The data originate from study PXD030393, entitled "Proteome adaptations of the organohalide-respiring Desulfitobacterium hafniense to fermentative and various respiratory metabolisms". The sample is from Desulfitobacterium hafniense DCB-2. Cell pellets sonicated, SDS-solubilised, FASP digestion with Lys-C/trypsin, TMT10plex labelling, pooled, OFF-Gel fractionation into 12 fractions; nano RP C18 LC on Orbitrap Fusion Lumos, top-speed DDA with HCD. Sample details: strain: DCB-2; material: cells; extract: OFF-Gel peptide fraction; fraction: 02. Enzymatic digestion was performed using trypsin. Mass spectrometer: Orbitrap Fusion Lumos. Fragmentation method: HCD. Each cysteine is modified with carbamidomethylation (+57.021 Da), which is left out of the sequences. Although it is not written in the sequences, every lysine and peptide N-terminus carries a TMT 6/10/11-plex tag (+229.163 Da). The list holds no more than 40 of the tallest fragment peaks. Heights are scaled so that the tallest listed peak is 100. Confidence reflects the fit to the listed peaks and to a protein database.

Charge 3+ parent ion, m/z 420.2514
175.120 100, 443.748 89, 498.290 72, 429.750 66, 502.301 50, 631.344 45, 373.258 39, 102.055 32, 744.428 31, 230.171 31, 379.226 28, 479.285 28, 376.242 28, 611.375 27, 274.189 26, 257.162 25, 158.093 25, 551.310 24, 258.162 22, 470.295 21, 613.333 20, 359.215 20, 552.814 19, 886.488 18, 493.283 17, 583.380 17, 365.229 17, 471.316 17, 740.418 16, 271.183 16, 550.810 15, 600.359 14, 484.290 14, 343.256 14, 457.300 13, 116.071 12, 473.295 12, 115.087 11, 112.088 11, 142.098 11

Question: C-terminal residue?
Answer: Arginine, i.e. R.

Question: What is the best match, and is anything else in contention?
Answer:
#1 ERLEEVVR, 99%

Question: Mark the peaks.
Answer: imm. E (102.055); imm. R-NH3 (112.088); y1-NH3 (158.093); y1 (175.120); intact tag (230.171); y2-NH3 (257.162); b2++ (258.162); y2 (274.189); b1 (359.215); y3 (373.258); b4++ (379.226); b5++ (443.748); y4-H2O (484.290); b6++ (493.283); b2-NH3 (498.290); y4 (502.301); b3-NH3 (611.375); y5-H2O (613.333); y5 (631.344); b4-NH3 (740.418); y6 (744.428); b5 (886.488)